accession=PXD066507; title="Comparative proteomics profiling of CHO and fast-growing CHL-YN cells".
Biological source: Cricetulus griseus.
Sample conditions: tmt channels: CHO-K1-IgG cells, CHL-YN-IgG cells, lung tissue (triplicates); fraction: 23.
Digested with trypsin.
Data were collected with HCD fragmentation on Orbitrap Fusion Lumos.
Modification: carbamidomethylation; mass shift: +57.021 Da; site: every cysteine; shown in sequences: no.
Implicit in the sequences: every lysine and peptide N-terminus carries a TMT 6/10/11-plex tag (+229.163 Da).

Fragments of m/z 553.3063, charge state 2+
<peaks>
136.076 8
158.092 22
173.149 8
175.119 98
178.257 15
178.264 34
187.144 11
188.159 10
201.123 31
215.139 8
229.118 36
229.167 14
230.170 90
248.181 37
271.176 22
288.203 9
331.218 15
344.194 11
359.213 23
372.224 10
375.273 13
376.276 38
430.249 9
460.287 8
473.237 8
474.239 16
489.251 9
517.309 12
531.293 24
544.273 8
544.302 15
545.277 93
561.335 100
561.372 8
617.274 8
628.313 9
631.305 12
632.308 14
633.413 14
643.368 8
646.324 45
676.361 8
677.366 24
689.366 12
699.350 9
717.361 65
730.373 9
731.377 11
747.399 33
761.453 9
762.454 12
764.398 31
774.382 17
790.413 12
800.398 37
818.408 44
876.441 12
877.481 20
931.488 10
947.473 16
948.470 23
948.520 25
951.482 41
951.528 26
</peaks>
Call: EADTATLR
ID confidence: 99%
Modified residues: only the fixed ones | Molecular formula: C43[13C]4H81N12[15N]O17 | Monoisotopic mass: 1104.5978 Da | Precursor error: +0.2 ppm | Intensity explained: 56% | Bond coverage: 7 of 7 | Order not shown by the fragments: none
Fragment assignments: y5 at 561.335, y1 at 175.119, b3 at 545.277, intact tag at 230.170, b5 at 717.361, b4 at 646.324, b6 at 818.408, b6-H2O at 800.398, y7 at 747.399, b1 at 359.213, y1-NH3 at 158.092, y2-NH3 at 271.176, precursor-H2O++ at 544.302, a1 at 331.218, a6 at 790.413, a5 at 689.366, internal TL-CO at 187.144, b7 at 931.488, y3-NH3 at 372.224, y2 at 288.203, y7-NH3 at 730.373, b2 at 430.249, b4-H2O at 628.313, b5-H2O at 699.350, y6 at 676.361, internal TL at 215.139, y4 at 460.287